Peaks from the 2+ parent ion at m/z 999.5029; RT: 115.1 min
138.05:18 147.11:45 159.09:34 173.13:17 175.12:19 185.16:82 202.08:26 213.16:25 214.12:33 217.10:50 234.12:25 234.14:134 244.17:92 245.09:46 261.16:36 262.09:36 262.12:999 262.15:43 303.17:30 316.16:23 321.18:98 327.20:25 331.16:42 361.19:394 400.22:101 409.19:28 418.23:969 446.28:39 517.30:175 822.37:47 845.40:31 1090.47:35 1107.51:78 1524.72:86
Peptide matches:
1. FNVIFDTGSSNLWVPSSK (90%)
Calculated monoisotopic mass: 1996.9894 Da; Bonds covered: 8 of 17; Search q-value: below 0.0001; Measured neutral mass: 1996.991 Da; Residues the ladder does not order: F1-N2, F5-W13
Annotated peaks: b2 = 262.12 | y4 = 418.23 | b3 = 361.19 | y5 = 517.30 | y2 = 234.14 | y4-H2O = 400.22 | y3 = 321.18 | y14 = 1524.72 | internal VI-CO = 185.16 | b2-NH3 = 245.09 | y1 = 147.11 | internal IF = 261.16 | imm W = 159.09 | internal NV = 214.12 | y3-H2O = 303.17 | internal SN = 202.08 | internal NVI = 327.20 | a2 = 234.12 | internal VI = 213.16

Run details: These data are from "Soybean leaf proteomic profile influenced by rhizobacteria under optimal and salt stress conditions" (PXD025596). The specimen is from Glycine max. Soybean seeds were inoculated with the rhizobacteria Rhizobium sp. SL42, Hydrogenophaga sp. SL48, or both, with or without Bradyrhizobium japonicum, and grown under optimal or 150 mM NaCl conditions. Leaf proteomes were compared between inoculated and control plants to study growth promotion and salt stress responses. Proteolytic enzyme: trypsin. The experiment used Q Exactive HF as its mass spectrometer.